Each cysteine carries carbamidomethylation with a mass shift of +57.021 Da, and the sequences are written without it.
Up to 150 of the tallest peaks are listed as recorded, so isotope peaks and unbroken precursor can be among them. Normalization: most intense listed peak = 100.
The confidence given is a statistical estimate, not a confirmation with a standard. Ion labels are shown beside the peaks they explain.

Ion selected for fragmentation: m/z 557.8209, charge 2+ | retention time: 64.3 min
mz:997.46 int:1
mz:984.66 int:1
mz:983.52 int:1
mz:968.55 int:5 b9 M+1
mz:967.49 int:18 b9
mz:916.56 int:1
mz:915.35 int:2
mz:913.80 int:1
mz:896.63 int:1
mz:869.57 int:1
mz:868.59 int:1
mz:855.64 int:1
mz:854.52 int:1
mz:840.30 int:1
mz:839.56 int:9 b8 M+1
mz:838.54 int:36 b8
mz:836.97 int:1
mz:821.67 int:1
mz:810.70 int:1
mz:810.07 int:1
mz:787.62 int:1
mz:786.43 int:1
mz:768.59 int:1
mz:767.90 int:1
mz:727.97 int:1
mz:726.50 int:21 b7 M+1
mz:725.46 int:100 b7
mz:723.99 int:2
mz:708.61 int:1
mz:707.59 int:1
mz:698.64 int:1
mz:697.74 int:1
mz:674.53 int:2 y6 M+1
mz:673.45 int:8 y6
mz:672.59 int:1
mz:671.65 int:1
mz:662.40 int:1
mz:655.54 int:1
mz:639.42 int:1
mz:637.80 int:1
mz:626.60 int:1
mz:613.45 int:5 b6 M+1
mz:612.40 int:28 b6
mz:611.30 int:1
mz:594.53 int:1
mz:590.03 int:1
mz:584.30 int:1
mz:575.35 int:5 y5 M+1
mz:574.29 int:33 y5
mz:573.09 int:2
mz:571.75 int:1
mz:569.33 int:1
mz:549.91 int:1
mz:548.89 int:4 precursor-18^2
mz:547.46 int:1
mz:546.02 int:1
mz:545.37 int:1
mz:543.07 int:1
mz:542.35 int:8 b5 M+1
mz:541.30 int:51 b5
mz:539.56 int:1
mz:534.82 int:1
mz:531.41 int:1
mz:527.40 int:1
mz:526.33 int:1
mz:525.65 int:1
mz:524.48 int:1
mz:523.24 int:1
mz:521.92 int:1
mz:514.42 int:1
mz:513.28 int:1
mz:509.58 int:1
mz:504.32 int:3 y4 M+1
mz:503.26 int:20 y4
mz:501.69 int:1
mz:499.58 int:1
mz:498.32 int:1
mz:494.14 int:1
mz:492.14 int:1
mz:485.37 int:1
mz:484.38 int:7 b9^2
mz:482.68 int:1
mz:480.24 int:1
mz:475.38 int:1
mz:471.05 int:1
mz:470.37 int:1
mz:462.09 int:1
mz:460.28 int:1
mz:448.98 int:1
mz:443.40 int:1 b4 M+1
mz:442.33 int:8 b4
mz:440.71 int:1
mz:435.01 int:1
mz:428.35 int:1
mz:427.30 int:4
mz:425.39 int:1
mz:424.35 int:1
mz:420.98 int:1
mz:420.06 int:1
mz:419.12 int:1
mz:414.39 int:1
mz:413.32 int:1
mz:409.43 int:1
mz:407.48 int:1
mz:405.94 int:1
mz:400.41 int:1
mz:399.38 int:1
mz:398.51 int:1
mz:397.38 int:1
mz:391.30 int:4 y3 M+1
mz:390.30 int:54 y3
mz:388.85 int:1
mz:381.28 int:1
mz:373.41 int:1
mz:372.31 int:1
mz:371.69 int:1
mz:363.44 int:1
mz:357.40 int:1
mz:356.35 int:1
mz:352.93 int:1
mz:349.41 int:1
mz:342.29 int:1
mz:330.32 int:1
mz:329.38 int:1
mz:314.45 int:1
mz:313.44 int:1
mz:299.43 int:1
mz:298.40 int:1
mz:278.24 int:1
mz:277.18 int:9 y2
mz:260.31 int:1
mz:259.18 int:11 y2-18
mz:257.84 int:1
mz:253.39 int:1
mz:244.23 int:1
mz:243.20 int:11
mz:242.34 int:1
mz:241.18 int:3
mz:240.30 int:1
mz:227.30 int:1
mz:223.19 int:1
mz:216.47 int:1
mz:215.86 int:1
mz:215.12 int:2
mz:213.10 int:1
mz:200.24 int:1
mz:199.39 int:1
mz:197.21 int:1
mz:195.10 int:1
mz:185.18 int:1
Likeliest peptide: AKEIVAIIEE
Estimated confidence: very high, 99%
PTMs: none | Chemical formula: C50H87N11O17 | Theoretical neutral mass: 1113.6281 Da | Matched intensity: 88% | Cleavages seen: 6 of 9 | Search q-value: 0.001 | Stretches of unproven order: A1-I4

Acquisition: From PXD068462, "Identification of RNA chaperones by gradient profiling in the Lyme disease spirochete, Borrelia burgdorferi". The sample derives from Borreliella burgdorferi. Gradient profiling of Borrelia burgdorferi lysate on a glycerol gradient to find RNA-binding proteins that co-sediment with small RNAs and nascent mRNAs. Proteins in each gradient fraction of one lysate were identified by label-free LC-MS/MS; candidate proteins were then tested for RNA chaperone activity in vitro. Digestion of the proteins employed trypsin. For these measurements the instrument was LTQ Orbitrap Velos and fragmentation was done by CID. MS2 resolution: low (0.5 m/z tolerance).